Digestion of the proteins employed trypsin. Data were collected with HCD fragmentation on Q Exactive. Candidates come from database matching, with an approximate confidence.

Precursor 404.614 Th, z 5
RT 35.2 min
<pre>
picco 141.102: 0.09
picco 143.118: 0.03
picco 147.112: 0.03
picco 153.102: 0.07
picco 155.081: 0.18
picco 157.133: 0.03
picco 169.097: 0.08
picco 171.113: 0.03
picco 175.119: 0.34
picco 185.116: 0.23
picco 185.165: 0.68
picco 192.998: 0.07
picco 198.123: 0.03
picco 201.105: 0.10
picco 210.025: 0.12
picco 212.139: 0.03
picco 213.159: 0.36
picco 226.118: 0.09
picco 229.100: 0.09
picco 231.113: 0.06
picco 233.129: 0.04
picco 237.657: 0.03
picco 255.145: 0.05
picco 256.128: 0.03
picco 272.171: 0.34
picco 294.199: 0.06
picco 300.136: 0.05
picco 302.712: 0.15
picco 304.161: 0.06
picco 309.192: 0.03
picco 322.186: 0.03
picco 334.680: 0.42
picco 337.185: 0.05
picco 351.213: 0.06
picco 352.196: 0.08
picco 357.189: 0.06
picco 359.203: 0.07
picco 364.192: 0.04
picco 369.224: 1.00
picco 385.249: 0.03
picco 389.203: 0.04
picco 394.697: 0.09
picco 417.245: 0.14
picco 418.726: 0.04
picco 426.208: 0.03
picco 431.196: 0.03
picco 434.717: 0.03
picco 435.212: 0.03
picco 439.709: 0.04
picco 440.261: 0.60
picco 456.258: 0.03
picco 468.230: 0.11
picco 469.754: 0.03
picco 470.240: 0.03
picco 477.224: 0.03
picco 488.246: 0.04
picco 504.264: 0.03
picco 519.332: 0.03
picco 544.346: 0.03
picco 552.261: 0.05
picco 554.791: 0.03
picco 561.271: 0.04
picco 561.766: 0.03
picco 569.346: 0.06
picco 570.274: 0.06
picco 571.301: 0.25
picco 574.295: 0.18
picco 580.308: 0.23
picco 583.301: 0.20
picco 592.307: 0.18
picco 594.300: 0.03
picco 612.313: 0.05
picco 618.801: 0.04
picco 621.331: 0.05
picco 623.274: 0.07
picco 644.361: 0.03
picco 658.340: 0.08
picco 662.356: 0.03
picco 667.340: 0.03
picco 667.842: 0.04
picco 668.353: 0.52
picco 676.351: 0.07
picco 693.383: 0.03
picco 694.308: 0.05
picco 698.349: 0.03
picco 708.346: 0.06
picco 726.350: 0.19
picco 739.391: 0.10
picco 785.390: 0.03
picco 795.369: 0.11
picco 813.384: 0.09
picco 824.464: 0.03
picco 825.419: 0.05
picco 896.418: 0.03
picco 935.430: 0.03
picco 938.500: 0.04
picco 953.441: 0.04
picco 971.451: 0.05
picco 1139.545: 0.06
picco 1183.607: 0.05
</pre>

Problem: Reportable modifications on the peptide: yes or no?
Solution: No modifications to list.

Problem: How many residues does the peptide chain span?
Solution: Its length is 20 residues.

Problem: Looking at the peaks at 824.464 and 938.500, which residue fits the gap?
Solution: With a residue mass of 114.043, asparagine (N) matches the gap of 114.036.

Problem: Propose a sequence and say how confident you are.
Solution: IVAERPGTNSTGPAPMAPPR - 99%

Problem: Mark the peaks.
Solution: 175.119 -> y1+ +R, 272.171 -> y2+ +P, 369.224 -> y3+ +P, 185.116 -> y3++, 440.261 -> y4+ +A, 571.301 -> y5+ +M, 668.353 -> y6+ +P, 334.680 -> y6++, 739.391 -> y7+ +A, 418.726 -> y8++ +P, 213.159 -> b2+ +IV, 569.346 -> b5+ +AER, 824.464 -> b8+ +PGT, 938.500 -> b9+ +N, 469.754 -> b9++, 1183.607 -> b12+ +STG, 592.307 -> b12++, 676.351 -> b14++ +PA, 255.145 -> y2-NH3+, 351.213 -> y3-H2O+, 352.196 -> y3-NH3+, 504.264 -> b10-H2O++, 554.791 -> b11-H2O++, 583.301 -> b12-H2O++, 667.340 -> b14-H2O++, 667.842 -> b14-NH3++, 185.165 -> a2+, 141.102 -> int. PA-CO, 143.118 -> int. VA-CO, 155.081 -> int. PG, 169.097 -> int. PA, 171.113 -> int. VA, 201.105 -> int. PM-CO, 226.118 -> int. GPA, 229.100 -> int. PM, 256.128 -> int. PGT, 300.136 -> int. APM, 357.189 -> int. AER, 456.258 -> int. VAER, 468.230 -> int. PAPMA